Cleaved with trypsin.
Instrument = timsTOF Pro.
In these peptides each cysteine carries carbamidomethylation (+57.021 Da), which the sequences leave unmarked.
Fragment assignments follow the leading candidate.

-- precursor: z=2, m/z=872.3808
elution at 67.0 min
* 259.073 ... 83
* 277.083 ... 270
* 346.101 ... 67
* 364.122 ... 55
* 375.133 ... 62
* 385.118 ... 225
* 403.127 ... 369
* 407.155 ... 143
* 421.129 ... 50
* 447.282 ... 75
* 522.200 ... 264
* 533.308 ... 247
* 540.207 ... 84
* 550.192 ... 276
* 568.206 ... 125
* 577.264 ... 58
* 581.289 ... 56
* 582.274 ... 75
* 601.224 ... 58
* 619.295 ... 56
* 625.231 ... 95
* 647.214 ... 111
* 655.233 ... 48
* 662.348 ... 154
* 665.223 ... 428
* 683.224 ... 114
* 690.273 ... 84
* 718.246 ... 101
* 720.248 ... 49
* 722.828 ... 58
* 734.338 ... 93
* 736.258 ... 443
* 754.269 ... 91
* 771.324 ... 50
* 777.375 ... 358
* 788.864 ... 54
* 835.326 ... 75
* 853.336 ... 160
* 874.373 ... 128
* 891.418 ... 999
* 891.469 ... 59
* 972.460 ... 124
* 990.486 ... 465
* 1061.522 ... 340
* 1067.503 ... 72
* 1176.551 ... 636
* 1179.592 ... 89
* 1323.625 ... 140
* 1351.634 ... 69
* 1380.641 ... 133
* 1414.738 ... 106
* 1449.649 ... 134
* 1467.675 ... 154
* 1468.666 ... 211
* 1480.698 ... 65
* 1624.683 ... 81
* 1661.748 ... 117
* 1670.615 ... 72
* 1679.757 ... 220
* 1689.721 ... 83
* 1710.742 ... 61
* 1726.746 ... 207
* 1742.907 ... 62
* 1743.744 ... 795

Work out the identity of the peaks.
533.31 (y4); 662.35 (y5 +E); 777.38 (y6 +D); 891.42 (y7 +N); 990.49 (y8 +V); 1061.52 (y9 +A); 1176.55 (y10 +D); 1323.63 (y11 +F); 1380.64 (y12 +G); 1467.68 (y13 +S); 734.34 (y13^2+); 277.08 (b2 +EM[Oxidation]); 568.21 (b5 +SGF); 754.27 (b7 +DA); 853.34 (b8 +V); 1449.65 (y13-18); 259.07 (b2-18); 346.10 (b3-18); 403.13 (b4-18); 550.19 (b5-18); 665.22 (b6-18); 690.27 (b7-64); 736.26 (b7-18); 835.33 (b8-18); 540.21 (a5); 1743.74 (precursor); 407.16 (int(SGFD)); 1468.67 (y13 M+1)

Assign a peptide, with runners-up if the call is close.
EM[Oxidation]SGFDAVNDESWLK 99%

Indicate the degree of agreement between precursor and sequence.
From the calculated m/z, 872.3802, an error of +0.7 ppm follows.

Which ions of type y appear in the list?
y4, y5, y6, y7, y8, y9, y10, y11, y12 and y13.